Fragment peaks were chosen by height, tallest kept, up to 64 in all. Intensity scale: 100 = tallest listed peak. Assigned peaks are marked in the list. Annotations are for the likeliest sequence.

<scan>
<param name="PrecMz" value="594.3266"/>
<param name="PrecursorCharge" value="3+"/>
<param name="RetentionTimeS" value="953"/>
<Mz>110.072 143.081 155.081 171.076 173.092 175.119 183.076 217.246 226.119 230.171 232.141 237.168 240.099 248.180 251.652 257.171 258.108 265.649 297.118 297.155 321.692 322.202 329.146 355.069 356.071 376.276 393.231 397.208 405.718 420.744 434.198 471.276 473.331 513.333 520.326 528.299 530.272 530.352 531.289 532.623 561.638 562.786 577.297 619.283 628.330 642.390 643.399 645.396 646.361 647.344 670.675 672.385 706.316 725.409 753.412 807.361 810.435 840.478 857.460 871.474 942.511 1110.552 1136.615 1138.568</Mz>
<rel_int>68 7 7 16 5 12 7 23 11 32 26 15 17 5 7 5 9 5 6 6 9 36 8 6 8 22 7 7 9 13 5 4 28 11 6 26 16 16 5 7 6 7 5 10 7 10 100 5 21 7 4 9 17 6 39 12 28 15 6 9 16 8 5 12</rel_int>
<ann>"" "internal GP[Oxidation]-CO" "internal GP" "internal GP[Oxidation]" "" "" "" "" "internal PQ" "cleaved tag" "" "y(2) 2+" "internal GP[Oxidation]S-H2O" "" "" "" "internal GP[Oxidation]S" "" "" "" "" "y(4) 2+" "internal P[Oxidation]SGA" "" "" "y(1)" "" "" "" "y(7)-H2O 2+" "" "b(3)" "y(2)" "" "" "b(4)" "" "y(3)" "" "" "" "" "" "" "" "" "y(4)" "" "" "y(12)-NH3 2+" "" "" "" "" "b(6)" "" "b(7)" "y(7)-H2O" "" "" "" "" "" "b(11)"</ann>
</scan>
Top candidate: [TMT6plex]-GPSGPQGP[Oxidation]SGAP[Oxidation]GPK[TMT6plex] (0.70)
Observed mass: 1779.958 Da

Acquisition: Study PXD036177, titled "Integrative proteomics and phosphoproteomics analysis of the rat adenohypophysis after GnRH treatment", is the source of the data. Sampled organism(s): Rattus norvegicus. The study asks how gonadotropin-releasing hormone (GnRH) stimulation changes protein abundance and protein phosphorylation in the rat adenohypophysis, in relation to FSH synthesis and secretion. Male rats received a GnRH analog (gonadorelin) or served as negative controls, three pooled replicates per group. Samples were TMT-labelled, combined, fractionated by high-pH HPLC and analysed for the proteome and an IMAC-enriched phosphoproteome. Proteins were cut into peptides with trypsin. For these measurements the instrument was Q Exactive HF and fragmentation was done by HCD.